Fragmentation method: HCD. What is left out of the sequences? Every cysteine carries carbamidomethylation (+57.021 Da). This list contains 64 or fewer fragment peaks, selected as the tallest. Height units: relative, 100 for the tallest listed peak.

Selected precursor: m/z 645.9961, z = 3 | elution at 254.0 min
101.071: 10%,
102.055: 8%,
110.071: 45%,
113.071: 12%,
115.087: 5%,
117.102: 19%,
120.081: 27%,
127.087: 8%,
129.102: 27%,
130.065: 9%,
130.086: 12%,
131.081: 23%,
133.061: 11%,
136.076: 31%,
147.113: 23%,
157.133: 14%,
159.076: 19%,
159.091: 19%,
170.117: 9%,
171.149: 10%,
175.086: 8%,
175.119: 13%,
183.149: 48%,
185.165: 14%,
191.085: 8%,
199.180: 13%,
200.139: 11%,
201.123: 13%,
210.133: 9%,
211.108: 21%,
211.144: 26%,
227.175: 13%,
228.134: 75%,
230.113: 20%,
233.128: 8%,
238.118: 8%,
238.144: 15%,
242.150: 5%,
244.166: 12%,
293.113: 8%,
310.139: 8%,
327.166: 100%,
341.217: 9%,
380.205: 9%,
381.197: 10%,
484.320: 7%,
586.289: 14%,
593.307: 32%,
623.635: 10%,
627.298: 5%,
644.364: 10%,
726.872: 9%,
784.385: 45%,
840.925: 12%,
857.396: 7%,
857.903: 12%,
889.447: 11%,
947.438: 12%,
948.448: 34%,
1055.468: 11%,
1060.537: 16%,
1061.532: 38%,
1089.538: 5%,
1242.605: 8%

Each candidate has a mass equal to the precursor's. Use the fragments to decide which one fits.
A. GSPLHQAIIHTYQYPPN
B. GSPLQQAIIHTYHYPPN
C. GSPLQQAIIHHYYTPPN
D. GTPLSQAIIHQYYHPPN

Answer: D

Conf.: confident, 99%
Assignments:
* 101.071 = imm. Q
* 110.071 = imm. H
* 131.081 = a2+
* 133.061 = y1+
* 136.076 = imm. Y
* 159.076 = b2+
* 228.134 = a3+
* 230.113 = y2+
* 238.118 = b3-H2O+
* 310.139 = y3-NH3+
* 327.166 = y3+
* 593.307 = y15+++
* 784.385 = y13++
* 840.925 = y14++
* 889.447 = y15++
* 1055.468 = y8+